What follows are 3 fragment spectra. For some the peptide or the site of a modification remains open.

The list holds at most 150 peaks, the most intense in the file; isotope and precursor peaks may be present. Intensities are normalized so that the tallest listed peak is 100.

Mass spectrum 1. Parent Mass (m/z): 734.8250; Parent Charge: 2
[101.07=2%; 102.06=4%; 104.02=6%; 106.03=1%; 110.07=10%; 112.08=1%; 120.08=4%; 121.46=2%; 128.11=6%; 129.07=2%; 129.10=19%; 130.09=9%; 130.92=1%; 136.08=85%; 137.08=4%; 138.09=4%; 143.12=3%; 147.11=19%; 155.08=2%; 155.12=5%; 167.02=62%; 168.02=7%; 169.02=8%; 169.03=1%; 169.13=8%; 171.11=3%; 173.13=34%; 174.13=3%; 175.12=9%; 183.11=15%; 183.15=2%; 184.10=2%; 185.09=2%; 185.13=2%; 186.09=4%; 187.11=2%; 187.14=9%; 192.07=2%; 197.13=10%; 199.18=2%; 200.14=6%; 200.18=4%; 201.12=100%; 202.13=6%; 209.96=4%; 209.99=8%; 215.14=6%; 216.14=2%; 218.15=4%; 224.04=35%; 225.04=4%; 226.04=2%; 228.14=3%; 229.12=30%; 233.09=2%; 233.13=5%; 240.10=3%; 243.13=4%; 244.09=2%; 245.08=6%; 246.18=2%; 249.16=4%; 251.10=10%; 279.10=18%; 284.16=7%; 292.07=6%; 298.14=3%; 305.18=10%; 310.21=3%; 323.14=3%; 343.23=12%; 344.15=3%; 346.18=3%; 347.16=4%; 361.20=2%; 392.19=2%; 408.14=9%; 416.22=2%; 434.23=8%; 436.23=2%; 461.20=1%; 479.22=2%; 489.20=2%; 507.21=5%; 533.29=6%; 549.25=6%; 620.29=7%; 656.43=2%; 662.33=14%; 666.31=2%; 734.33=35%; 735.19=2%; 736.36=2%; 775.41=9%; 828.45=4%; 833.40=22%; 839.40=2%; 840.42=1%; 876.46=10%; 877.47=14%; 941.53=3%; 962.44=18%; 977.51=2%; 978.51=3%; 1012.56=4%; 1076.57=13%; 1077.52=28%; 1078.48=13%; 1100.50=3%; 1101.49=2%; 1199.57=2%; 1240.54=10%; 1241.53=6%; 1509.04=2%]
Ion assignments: {"147.11": "y_1 +K", "218.15": "y_2 +A", "305.18": "y_3 +S", "434.23": "y_4 +E", "549.25": "y_5 +D", "620.29": "y_6 +A", "833.40": "y_8 +VN", "962.44": "y_9 +E", "1240.54": "y_11 +YD", "229.12": "b_2 +N(+0.98)L", "392.19": "b_3 +Y", "507.21": "b_4 +D", "129.10": "y_1-H2O", "130.09": "y_1-NH3", "200.14": "y_2-H2O", "416.22": "y_4-H2O", "489.20": "b_4-H2O", "201.12": "a_2", "344.15": "int. DEV", "408.14": "int. YDE", "102.06": "Imm-E", "136.08": "Imm-Y", "137.08": "Imm-Y isotope", "202.13": "a_2 isotope"}
Candidate: N(+0.98)LYDEVNADESAK
Conf.: 0.98
Theoretical neutral mass: 1467.6365 Da
Explained intensity: 40%
Residues whose order the peaks leave open: N1-L2, V6-N7

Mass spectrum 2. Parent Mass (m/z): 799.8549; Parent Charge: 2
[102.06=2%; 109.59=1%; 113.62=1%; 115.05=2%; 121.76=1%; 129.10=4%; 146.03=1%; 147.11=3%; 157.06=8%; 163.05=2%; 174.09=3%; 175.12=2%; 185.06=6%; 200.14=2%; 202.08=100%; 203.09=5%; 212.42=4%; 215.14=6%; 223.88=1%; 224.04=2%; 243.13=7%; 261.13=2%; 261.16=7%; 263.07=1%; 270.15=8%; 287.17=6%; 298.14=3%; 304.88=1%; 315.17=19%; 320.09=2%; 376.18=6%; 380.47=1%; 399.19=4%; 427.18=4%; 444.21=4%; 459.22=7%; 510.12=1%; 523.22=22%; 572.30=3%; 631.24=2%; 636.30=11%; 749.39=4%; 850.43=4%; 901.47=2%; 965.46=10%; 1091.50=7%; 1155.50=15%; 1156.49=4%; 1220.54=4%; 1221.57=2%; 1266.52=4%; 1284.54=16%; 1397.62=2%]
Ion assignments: {"147.11": "y_1 +K", "261.16": "y_2 +N", "376.18": "y_3 +D", "1155.50": "y_9", "1284.54": "y_10 +E", "1397.62": "y_11 +I", "202.08": "b_2 +SN", "315.17": "b_3 +I", "444.21": "b_4 +E", "129.10": "y_1-H2O", "1266.52": "y_10-H2O", "185.06": "b_2-NH3", "298.14": "b_3-NH3", "427.18": "b_4-NH3", "174.09": "a_2", "287.17": "a_3", "215.14": "int. TL", "243.13": "int. IE", "102.06": "Imm-E", "203.09": "b_2 isotope"}
Candidate: SNIEC[+71.0371]DTLIM[+31.9898]DNK
Conf.: 0.40
Runners-up: another sequence or form (confidence 0.60)

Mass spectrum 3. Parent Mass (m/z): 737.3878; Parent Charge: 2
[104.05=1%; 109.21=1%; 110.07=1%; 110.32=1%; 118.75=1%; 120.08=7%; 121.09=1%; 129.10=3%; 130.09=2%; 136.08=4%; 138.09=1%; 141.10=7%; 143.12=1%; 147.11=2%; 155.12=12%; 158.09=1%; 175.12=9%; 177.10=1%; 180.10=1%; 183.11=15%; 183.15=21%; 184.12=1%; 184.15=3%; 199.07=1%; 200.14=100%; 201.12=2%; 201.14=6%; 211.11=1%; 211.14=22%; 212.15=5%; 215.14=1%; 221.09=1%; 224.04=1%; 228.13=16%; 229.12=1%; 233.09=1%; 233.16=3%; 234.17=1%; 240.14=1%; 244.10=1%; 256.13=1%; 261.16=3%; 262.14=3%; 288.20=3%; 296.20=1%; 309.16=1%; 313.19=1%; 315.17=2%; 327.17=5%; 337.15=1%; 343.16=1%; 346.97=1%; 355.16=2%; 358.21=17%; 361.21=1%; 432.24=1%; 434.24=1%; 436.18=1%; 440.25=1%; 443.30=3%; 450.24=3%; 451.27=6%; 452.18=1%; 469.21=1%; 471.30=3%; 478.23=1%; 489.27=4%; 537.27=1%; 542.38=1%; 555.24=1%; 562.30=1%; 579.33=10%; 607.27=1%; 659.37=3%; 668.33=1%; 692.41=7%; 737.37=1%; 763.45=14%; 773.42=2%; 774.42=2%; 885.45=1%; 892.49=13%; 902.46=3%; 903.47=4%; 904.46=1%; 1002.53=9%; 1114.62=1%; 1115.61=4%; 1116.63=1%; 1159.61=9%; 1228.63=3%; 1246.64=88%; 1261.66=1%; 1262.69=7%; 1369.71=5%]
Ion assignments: {"175.12": "y_1 +R", "288.20": "y_2 +L", "451.27": "y_3 +Y", "579.33": "y_4 +Q", "692.41": "y_5 +I", "763.45": "y_6 +A", "892.49": "y_7 +E", "1159.61": "y_10 +N(-17.03)GL", "1246.64": "y_11 +S", "228.13": "b_2 +NI", "315.17": "b_3 +S", "469.21": "b_5 +N(-17.03)G", "158.09": "y_1-NH3", "434.24": "y_3-NH3", "562.30": "y_4-NH3", "1228.63": "y_11-H2O", "211.11": "b_2-NH3", "452.18": "b_5-NH3", "200.14": "a_2", "183.11": "int. IS-H2O", "201.12": "int. IS", "355.16": "int. ISN(-17.03)G", "136.08": "Imm-Y", "184.12": "int. IS-H2O isotope", "201.14": "a_2 isotope"}
Candidate: NISN(-17.03)GLEAIQYLR
Conf.: 0.70
Runners-up: another sequence or form (confidence 0.30)

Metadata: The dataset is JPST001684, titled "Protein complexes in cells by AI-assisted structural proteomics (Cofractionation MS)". Sample source (organism): Bacillus subtilis subsp. subtilis str. 168. Protein cleavage by trypsin. The instrument used was Q Exactive.